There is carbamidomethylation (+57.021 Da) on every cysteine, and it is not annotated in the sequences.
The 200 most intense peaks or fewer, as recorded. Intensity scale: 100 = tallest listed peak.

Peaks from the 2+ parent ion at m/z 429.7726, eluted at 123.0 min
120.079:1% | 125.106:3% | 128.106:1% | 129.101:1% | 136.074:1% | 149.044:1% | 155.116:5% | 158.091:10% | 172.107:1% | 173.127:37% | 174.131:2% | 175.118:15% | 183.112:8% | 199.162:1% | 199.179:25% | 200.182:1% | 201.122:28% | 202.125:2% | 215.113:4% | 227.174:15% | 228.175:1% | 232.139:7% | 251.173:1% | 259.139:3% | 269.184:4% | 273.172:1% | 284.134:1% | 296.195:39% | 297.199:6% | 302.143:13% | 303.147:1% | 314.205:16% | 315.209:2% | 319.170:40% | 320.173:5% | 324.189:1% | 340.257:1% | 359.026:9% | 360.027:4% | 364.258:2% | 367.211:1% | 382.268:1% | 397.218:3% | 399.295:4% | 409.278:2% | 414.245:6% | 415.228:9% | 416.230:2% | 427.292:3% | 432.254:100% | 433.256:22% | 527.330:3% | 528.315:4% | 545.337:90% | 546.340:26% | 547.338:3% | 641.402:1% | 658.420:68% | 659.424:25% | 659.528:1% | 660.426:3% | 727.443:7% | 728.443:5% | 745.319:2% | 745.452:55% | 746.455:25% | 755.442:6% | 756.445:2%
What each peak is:
  175.118 y1 +R
  232.139 y2 +G
  319.170 y3 +S
  432.254 y4 +L
  545.337 y5 +L
  273.172 y5++
  658.420 y6 +L
  745.452 y7 +S
  201.122 b2 +LS
  314.205 b3 +L
  427.292 b4 +L
  158.091 y1-NH3
  215.113 y2-NH3
  302.143 y3-NH3
  414.245 y4-H2O
  415.228 y4-NH3
  527.330 y5-H2O
  528.315 y5-NH3
  727.443 y7-H2O
  183.112 b2-H2O
  296.195 b3-H2O
  409.278 b4-H2O
  173.127 a2
  399.295 a4
  199.179 int(LL-CO)
  227.174 int(LL)
  340.257 int(LLL)
  174.131 a2 M+1
  200.182 int(LL-CO) M+1
  202.125 b2 M+1
  228.175 int(LL) M+1
  297.199 b3-H2O M+1
  303.147 y3-NH3 M+1
  315.209 b3 M+1
  320.173 y3 M+1
  416.230 y4-NH3 M+1
  433.256 y4 M+1
  546.340 y5 M+1
  547.338 y5 M+2
  659.424 y6 M+1
  660.426 y6 M+2
  728.443 y7-H2O M+1
  746.455 y7 M+1
Sequence: LSLLLSGR
Conf.: 0.99
Other possibilities: nothing close
Modified residues: none; Chemical formula: C38H71N11O11; Monoisotopic mass: 857.5335 Da; Mass error: -3.3 ppm; Share of listed intensity explained: 92%; Backbone bonds with an ion: 7 of 7; Order taken from the database: none

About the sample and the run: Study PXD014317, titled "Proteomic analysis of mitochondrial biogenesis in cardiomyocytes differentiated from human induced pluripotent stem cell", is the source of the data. Species listed for the study: Homo sapiens and Mus musculus. Experimental condition: material: iPSC-derived cardiomyocytes; time: day 115 of differentiation; extract: mitochondria-enriched protein extract. Protein cleavage by trypsin. The data come from Q Exactive.